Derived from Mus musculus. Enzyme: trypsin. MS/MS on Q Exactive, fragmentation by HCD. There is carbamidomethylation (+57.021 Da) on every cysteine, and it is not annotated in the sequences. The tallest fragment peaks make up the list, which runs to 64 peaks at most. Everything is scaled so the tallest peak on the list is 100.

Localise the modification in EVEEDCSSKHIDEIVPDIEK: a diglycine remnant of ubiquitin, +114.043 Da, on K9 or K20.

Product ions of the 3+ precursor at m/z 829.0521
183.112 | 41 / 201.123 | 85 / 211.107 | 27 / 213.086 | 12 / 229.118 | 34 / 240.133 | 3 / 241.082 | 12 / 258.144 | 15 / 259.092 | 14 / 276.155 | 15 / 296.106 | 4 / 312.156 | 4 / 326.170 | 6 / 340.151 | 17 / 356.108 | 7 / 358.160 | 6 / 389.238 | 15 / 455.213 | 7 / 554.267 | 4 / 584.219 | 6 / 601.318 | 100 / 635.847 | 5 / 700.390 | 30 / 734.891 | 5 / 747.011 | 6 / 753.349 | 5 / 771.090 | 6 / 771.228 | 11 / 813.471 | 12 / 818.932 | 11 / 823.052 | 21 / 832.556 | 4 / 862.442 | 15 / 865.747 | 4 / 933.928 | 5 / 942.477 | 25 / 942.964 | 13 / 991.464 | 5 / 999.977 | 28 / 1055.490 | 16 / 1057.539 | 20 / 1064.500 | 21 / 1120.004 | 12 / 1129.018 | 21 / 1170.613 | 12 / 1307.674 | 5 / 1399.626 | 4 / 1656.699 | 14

y5 at 601.318, y6 at 700.390 and y9 at 1057.539 can be matched with the modification on K9, but not with it on K20. Result: site K9, EVEEDCSSK[GG]HIDEIVPDIEK.

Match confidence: 99%
What each peak is: 276.16 (y2); 389.24 (y3); 601.32 (y5); 700.39 (y6); 813.47 (y7); 1057.54 (y9); 1170.61 (y10); 1307.67 (y11); 818.93 (y13++); 862.44 (y14++); 942.48 (y15++); 999.98 (y16++); 1064.50 (y17++); 1129.02 (y18++); 229.12 (b2); 358.16 (b3); 258.14 (y2-H2O); 991.46 (y16-NH3++); 1055.49 (y17-H2O++); 1120.00 (y18-H2O++); 211.11 (b2-H2O); 340.15 (b3-H2O); 584.22 (b5-H2O); 933.93 (b15-H2O++); 201.12 (a2); 823.05 (precursor-H2O+++); 213.09 (internal PD); 241.08 (internal EE-H2O); 259.09 (internal EE); 312.16 (internal VPD); 326.17 (internal PDI); 455.21 (internal PDIE); 554.27 (internal SSK[GG]H)